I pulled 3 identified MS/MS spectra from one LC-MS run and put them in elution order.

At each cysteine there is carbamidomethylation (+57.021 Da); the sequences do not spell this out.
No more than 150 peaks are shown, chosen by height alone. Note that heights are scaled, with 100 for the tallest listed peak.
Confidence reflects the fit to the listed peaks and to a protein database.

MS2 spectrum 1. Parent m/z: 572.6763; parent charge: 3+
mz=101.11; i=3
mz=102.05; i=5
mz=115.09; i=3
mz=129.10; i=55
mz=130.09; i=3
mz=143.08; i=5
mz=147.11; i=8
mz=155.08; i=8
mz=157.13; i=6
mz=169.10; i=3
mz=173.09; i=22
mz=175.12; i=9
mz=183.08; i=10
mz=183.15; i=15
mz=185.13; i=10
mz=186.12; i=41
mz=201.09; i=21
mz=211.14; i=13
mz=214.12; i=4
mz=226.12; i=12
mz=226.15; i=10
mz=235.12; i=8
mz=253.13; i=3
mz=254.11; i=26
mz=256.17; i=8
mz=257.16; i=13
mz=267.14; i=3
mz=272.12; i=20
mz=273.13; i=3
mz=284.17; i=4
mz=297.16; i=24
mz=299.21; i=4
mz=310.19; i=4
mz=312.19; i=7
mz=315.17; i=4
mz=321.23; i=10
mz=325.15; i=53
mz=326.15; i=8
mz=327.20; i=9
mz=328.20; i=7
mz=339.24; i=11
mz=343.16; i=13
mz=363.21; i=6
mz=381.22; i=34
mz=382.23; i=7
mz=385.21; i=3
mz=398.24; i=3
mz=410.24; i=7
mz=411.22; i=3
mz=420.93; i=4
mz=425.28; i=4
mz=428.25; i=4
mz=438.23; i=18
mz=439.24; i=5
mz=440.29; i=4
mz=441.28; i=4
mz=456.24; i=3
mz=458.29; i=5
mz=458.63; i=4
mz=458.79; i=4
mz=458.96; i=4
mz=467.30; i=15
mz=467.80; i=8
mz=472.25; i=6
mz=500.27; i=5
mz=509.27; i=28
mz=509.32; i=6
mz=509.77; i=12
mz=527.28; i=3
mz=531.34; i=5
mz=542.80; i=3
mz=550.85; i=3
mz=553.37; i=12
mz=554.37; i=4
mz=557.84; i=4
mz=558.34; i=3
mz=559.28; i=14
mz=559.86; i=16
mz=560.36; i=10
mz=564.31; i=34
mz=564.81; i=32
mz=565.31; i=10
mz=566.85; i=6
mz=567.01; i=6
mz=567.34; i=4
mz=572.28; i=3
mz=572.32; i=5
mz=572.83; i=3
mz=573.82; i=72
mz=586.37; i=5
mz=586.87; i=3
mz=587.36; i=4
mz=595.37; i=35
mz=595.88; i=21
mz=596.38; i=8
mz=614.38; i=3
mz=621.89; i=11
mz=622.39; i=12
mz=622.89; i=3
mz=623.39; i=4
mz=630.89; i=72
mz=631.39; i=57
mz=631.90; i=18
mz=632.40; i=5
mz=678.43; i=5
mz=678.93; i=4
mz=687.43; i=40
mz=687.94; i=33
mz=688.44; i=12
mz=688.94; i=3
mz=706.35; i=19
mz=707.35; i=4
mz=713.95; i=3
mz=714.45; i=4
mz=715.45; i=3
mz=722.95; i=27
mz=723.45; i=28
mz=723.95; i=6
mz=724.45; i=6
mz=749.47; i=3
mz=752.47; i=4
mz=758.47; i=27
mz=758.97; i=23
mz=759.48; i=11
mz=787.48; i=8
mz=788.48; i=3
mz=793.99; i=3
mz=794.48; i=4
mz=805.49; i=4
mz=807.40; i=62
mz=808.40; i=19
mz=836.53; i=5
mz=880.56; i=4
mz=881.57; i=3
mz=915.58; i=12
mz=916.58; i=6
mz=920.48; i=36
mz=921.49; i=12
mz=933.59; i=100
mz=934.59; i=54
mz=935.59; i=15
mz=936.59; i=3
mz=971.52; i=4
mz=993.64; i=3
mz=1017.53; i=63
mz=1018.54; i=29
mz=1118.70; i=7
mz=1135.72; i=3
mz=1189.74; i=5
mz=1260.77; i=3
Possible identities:
#1 EAAALAAGKPLTLKPHK (prob. 0.99)
Chemical formula: C78H134N22O21 | Matched intensity: 66%
Peak identities: 933.59 -> y8; 630.89 -> y12^2; 631.39 -> y12^2+i; 129.10 -> y1-H2O; 934.59 -> y8+i; 325.15 -> b4-H2O; 186.12 -> GK internal; 687.43 -> y13^2; 595.37 -> y11^2; 381.22 -> y3; 687.94 -> y13^2+i; 509.27 -> b6-H2O; 723.45 -> y6; 758.47 -> y15^2; 722.95 -> y14^2; 254.11 -> b3-H2O; 758.97 -> y15^2+i; 173.09 -> a2; 595.88 -> y11^2+i; 201.09 -> b2; 272.12 -> b3; 631.90 -> y12^2+2i; 438.23 -> b5-H2O; 559.86 -> y10^2; 183.15 -> PL-CO internal; 467.30 -> y8^2; 935.59 -> y8+2i; 211.14 -> PL internal; 343.16 -> b4; 257.16 -> AGK internal; 553.37 -> PLTLK internal; 622.39 -> y12-H2O^2+i; 915.58 -> y8-H2O; 688.44 -> y13^2+2i; 759.48 -> y15^2+2i; 621.89 -> y12-H2O^2; 183.08 -> b2-H2O; 185.13 -> AL internal; 560.36 -> y10^2+i; 327.20 -> AAAL internal; 256.17 -> AAL internal; 467.80 -> y8^2+i; 235.12 -> PH internal; 596.38 -> y11^2+2i; 147.11 -> y1; 326.15 -> b4-H2O+i; 312.19 -> PLT internal; 382.23 -> y3+i; 1118.70 -> y10; 328.20 -> AAGK internal; 363.21 -> y3-H2O; 509.32 -> y4; 724.45 -> y6+i; 157.13 -> AL-CO internal; 916.58 -> y8-H2O+i; 586.37 -> y11-H2O^2; 531.34 -> y9^2; 439.24 -> b5-H2O+i; 458.29 -> y8-H2O^2; 678.43 -> y13-H2O^2; 102.05 -> a1; 632.40 -> y12^2+3i; 143.08 -> AA internal; 1189.74 -> y11; 836.53 -> y7; 214.12 -> AAA internal; 315.17 -> a4; 428.25 -> a5; 678.93 -> y13-H2O^2+i; 284.17 -> y2; 425.28 -> PLTL internal; 554.37 -> PLTLK internal+i; 440.29 -> KPLT internal; 714.45 -> y14-H2O^2+i; 458.79 -> y8-H2O^2+i; 936.59 -> y8+3i; 456.24 -> b5; 713.95 -> y14-H2O^2; 749.47 -> y15-H2O^2; 793.99 -> y16^2; 115.09 -> AA-CO internal; 101.11 -> immonium K; 527.28 -> b6; 130.09 -> y1-NH3; 267.14 -> y2-NH3; 550.85 -> y10-H2O^2; 586.87 -> y11-H2O^2+i; 273.13 -> b3+i; 1260.77 -> y12; 688.94 -> y13^2+3i
Probable co-eluting peptide: KPISFTPAER [z=2] - 175.12 -> y1; 226.15 -> b2; 339.24 -> b3; 472.25 -> y4; 807.40 -> y7; 920.48 -> y8; 971.52 -> b9; 1017.53 -> y9

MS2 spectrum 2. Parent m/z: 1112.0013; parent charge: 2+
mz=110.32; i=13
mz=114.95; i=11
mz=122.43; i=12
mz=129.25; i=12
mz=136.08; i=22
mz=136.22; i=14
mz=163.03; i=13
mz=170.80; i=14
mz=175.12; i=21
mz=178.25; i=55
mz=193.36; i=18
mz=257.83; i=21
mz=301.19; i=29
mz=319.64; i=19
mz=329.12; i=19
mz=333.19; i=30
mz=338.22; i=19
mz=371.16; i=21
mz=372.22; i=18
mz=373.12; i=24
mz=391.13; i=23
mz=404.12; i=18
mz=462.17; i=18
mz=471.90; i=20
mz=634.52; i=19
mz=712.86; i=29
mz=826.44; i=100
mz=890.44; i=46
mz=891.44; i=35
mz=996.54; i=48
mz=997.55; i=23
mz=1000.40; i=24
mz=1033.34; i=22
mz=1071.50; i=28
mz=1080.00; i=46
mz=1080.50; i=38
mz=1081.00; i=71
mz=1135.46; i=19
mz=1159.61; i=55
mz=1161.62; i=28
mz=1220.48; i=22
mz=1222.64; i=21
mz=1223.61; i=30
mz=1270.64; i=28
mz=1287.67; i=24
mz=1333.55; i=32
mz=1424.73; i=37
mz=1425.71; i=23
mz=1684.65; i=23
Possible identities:
#1 ETCALCHQYGIPVVM(ox)DSAR (prob. 0.90)
Chemical formula: C92H147N27O31S3 | Matched intensity: 57%
Peak identities: 826.44 -> y8-CH4SO; 1081.00 -> p-CH4SO^2+2i; 1159.61 -> y11-CH4SO; 996.54 -> y10-CH4SO; 890.44 -> y8; 1080.00 -> p-CH4SO^2; 1080.50 -> p-CH4SO^2+i; 1424.73 -> y13-CH4SO; 891.44 -> y8+i; 1333.55 -> b11; 333.19 -> y3; 1223.61 -> y11; 1000.40 -> b8; 1287.67 -> y12-CH4SO; 373.12 -> b3-H2O; 997.55 -> y10-CH4SO+i; 391.13 -> b3; 136.08 -> immonium Y; 1220.48 -> b10; 175.12 -> y1; 462.17 -> b4

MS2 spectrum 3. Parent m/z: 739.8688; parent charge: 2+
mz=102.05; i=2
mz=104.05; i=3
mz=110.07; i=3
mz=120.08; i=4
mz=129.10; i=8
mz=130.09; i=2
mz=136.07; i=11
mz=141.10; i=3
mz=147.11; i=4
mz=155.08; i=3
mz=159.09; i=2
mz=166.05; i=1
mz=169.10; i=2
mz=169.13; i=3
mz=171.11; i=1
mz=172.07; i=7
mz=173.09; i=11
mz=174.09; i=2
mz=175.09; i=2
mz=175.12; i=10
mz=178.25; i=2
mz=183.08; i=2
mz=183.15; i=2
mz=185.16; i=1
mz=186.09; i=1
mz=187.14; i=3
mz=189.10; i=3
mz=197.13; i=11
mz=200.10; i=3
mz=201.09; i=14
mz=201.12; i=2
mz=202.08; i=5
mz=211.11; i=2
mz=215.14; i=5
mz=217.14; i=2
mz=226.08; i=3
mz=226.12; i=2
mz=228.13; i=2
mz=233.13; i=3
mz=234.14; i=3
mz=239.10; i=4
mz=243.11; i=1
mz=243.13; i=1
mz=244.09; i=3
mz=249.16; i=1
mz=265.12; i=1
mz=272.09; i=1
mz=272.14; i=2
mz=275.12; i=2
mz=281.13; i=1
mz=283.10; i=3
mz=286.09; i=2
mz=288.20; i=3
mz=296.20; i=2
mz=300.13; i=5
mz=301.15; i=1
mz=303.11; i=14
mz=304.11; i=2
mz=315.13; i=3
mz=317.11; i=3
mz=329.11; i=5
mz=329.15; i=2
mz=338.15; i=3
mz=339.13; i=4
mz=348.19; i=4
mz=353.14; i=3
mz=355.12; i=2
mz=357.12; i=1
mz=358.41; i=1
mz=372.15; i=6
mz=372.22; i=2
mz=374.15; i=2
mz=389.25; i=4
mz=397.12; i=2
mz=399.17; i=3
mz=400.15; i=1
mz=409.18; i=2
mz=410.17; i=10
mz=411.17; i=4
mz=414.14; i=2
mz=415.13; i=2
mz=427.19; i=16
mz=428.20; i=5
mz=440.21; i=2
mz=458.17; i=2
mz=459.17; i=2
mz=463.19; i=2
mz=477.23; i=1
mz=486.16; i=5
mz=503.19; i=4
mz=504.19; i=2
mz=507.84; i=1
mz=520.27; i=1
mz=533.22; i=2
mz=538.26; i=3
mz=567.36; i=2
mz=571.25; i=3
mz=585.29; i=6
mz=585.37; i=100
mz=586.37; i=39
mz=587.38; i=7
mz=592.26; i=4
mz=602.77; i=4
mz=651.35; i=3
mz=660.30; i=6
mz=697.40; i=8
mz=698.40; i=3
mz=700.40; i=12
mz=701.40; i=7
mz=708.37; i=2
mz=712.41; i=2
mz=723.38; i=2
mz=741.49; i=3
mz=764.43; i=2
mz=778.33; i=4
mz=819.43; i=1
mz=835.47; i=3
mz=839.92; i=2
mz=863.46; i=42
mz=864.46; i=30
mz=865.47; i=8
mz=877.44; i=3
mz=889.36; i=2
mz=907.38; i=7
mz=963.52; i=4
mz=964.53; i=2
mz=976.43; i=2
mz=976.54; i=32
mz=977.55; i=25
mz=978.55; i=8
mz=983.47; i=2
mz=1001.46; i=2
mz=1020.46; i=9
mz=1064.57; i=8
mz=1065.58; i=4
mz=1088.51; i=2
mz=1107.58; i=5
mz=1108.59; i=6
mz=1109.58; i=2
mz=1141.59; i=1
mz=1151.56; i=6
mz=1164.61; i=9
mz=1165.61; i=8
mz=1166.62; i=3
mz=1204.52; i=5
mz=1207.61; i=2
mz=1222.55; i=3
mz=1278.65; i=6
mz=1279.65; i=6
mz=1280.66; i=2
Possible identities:
#1 AENGMIYDPVTIR (prob. 0.99)
Chemical formula: C64H103N17O21S | Matched intensity: 62% | Protein: Inosine-5'-monophosphate dehydrogenase (guaB, A0A0S3ULB8)
Peak identities: 585.37 -> y5; 863.46 -> y7; 586.37 -> y5+i; 976.54 -> y8; 864.46 -> y7+i; 977.55 -> y8+i; 303.11 -> NGM internal; 201.09 -> b2; 700.40 -> y6; 173.09 -> a2; 136.07 -> immonium Y; 197.13 -> PV internal; 175.12 -> y1; 1164.61 -> y10; 1165.61 -> y10+i; 978.55 -> y8+2i; 865.47 -> y7+2i; 172.07 -> NG internal; 587.38 -> y5+2i; 701.40 -> y6+i; 372.15 -> b4; 1279.65 -> y11+i; 1108.59 -> y9+i; 1278.65 -> y11; 1107.58 -> y9; 486.16 -> b5-NH3; 215.14 -> TI internal; 503.19 -> b5; 389.25 -> y3; 104.05 -> immonium M; 1166.62 -> y10+2i; 244.09 -> EN internal; 315.13 -> b3; 288.20 -> y2; 169.13 -> PV-CO internal; 187.14 -> TI-CO internal; 226.08 -> EN-H2O internal; 304.11 -> NGM internal+i; 102.05 -> immonium E; 372.22 -> y3-NH3; 201.12 -> VT internal; 183.08 -> b2-H2O; 1280.66 -> y11+2i; 174.09 -> a2+i; 567.36 -> y5-H2O; 355.12 -> b4-NH3; 504.19 -> b5+i

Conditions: Organism(s): Prevotella intermedia ATCC 25611 = DSM 20706. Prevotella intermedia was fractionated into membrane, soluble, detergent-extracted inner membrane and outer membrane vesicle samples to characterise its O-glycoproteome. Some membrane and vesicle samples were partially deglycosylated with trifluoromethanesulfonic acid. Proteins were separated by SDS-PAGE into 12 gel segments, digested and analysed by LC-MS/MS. Sample details: strain: ATCC 25611. Digestion enzyme: trypsin. Note that the instrument was Orbitrap Fusion Lumos.